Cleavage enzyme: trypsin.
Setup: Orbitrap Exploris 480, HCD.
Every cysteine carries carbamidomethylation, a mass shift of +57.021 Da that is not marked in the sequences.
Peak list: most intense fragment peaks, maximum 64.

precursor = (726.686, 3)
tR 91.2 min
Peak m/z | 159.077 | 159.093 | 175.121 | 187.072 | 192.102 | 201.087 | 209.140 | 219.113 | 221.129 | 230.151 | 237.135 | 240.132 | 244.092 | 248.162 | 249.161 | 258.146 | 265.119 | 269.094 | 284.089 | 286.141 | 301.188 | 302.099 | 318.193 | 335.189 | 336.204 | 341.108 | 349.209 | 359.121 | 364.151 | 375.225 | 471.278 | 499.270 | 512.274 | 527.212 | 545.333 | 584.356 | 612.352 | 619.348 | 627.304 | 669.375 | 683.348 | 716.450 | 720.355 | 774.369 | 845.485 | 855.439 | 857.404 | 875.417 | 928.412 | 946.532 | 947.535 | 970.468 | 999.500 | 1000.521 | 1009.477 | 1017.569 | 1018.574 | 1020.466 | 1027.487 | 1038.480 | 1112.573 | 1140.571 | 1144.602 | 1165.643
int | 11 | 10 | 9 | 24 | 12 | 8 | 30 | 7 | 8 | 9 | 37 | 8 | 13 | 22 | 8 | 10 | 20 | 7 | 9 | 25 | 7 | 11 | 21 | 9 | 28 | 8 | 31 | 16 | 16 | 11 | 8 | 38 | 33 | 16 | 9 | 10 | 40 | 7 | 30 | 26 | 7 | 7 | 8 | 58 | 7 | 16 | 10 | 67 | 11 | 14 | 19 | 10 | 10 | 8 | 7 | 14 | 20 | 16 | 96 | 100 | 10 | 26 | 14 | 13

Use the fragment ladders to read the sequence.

Precursor (3+) at m/z 726.686: neutral mass 2177.036 Da.

Start at 19.018 (water plus a proton) and follow the y series from the C-terminus:
y2 248.162: +229.144 = possibly K + T (order not shown)
y3 349.209: +101.047 = T
y4 512.274: +163.065 = Y
y5 627.304: +115.030 = D
y6 774.369: +147.065 = F
y7 875.417: +101.048 = T
y8 1038.480: +163.063 = Y
From: last y ion; to: whole peptide (MH+); difference: 1139.56 = an unread stretch

Start at 1.007 (a proton) and follow the b series from the N-terminus:
b2 237.135: +236.128 = possibly H + V (order not shown)
b3 336.204: +99.069 = V
b4 499.270: +163.066 = Y
b5 612.352: +113.082 = L/I
b6 669.375: +57.023 = G
b(n) 855.439: +186.064 = possibly W, or A + D, or E + G (order not shown)
b(n) 970.468: +115.029 = D
b(n) 1027.487: +57.019 = G
b(n) 1140.571: +113.084 = L/I

Partial sequence: [gap 236.128]VYLG[gap 186.064]DGLYTFDYT[gap 229.144]. L stands for leucine or isoleucine, which have the same mass.

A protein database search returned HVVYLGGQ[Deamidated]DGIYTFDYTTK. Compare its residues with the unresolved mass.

236.128: HV, 236.127 by calculation
186.064: GQ[Deamidated], 186.064 by calculation
229.144: TK, 229.143 by calculation
Whole peptide: calculated 2177.032 Da, measured 2177.036.

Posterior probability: 98%
Explained peaks: y_8 (1038.480), b_10 (1027.487), y_7 (875.417), y_6 (774.369), b_5 (612.352), b_4 (499.270), b_2 (237.135), y_4 (512.274), y_3 (349.209), a_2 (209.140), y_5 (627.304), b_3 (336.204), b_11 (1140.571), b_6 (669.375), DGI internal (286.141), GQ[Deamidated] internal (187.072), y_2 (248.162), b_3-H2O (318.193), YT internal (265.119), GGQ[Deamidated]D internal (359.121), TFD internal (364.151), YTFD internal (527.212), b_8 (855.439), y_8-H2O (1020.466), GGQ[Deamidated] internal (244.092), GQ[Deamidated]-CO internal (159.077), GQ[Deamidated]D internal (302.099), a_5 (584.356), a_11 (1112.573), y_7-H2O (857.404), b_9 (970.468), b_6^2 (335.189), y_2-H2O (230.151), b_10-H2O (1009.477)